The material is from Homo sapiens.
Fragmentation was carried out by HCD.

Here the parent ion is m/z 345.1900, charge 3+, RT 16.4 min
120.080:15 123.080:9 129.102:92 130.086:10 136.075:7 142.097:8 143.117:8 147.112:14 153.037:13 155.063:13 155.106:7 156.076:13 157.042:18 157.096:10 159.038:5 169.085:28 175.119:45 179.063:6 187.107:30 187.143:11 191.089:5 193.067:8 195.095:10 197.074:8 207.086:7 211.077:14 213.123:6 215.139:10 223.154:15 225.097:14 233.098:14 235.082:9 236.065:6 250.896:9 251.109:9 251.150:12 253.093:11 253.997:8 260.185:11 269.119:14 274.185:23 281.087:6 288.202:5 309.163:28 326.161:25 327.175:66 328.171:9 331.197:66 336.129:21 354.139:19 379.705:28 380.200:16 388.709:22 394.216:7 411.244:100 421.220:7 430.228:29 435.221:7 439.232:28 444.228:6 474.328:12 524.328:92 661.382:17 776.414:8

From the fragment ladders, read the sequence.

Precursor neutral mass is 1032.548 Da (m/z 345.1900, charge state 3+).

y series, C-terminal residue first, counted from water plus a proton (19.018):
y1 175.119: +156.101 = R
y2 274.185: +99.066 = V
y3 411.244: +137.059 = H
y4 524.328: +113.084 = L/I
y5 661.382: +137.054 = H
y6 776.414: +115.032 = D
Delta (MH+ - last y): 257.14 = a mass that would fit E + K, or R + T

The steps fix {257.14}DHLHVR, where a mass stands for residues that they leave open. L stands for leucine or isoleucine, which have the same mass.

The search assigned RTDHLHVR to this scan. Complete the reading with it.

The gap of 257.14 is RT, calculated 257.149.
The peptide's calculated mass is 1032.558 Da.

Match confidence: 90%
Explained peaks: 175.119 (y1), 274.185 (y2), 411.244 (y3), 524.328 (y4), 661.382 (y5), 331.197 (y5 2+), 776.414 (y6), 388.709 (y6 2+), 439.232 (y7 2+), 430.228 (b7 2+), 394.216 (y3-NH3), 379.705 (y6-H2O 2+), 380.200 (y6-NH3 2+), 421.220 (b7-H2O 2+), 223.154 (internal HL-CO), 225.097 (internal DH-CO), 251.150 (internal HL), 253.093 (internal DH), 336.129 (internal TDH-H2O), 354.139 (internal TDH)